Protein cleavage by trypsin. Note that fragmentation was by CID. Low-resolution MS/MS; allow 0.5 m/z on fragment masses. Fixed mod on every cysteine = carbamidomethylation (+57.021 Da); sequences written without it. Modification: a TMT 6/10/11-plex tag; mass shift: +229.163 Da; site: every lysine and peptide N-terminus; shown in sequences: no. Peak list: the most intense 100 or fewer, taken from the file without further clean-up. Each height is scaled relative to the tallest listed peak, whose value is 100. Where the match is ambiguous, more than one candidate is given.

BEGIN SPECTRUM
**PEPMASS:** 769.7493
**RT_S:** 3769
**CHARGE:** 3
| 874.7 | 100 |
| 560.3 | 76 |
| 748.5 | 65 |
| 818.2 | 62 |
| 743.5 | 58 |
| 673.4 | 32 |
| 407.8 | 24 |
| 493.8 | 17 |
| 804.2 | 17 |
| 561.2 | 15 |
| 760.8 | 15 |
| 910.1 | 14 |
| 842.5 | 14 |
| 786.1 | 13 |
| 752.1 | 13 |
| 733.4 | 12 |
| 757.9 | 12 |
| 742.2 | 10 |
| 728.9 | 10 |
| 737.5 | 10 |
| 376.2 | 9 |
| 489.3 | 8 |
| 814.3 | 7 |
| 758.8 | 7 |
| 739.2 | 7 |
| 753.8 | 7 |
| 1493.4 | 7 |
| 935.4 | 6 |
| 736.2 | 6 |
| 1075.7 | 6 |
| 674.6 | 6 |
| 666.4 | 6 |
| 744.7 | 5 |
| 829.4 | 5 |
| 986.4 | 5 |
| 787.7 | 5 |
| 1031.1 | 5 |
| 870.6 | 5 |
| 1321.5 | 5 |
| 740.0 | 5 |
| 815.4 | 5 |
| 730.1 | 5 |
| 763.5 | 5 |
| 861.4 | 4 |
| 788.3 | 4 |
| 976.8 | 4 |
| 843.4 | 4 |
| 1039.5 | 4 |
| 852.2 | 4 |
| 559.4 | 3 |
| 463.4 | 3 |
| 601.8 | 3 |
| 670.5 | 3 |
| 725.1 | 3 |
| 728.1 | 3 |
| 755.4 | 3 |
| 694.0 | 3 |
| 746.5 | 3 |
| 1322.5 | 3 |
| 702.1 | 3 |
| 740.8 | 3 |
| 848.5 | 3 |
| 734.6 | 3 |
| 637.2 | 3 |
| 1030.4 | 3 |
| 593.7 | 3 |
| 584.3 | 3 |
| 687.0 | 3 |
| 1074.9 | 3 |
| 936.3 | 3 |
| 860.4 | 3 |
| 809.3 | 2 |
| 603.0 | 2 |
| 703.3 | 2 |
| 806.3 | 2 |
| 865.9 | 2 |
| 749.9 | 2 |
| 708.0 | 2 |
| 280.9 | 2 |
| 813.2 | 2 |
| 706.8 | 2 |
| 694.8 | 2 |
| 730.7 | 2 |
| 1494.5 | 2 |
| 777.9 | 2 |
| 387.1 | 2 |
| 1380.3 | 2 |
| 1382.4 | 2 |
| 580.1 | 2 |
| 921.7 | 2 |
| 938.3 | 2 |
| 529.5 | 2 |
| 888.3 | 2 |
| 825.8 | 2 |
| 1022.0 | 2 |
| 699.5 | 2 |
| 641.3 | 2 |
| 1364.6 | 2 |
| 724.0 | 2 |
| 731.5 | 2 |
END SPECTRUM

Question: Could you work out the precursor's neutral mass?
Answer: A neutral mass of 2306.226 Da follows from (m/z − 1.00728) × 3.

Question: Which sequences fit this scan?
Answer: RVTLDGDSEEM[+15.9949]GVIPSK (firm, 99%)

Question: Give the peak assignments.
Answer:
m/z 376.2: y1
m/z 560.3: y3
m/z 673.4: y4
m/z 829.4: y6
m/z 1321.5: y10
m/z 861.4: y14^2
m/z 699.5: b4
m/z 814.3: b5
m/z 407.8: b5^2
m/z 986.4: b7
m/z 493.8: b7^2
m/z 601.8: b9^2
m/z 666.4: b10^2
m/z 740.0: b11^2
m/z 818.2: b13^2
m/z 874.7: b14^2
m/z 755.4: y5-NH3
m/z 561.2: y3 M+1
m/z 815.4: b5 M+1
m/z 1322.5: y10 M+1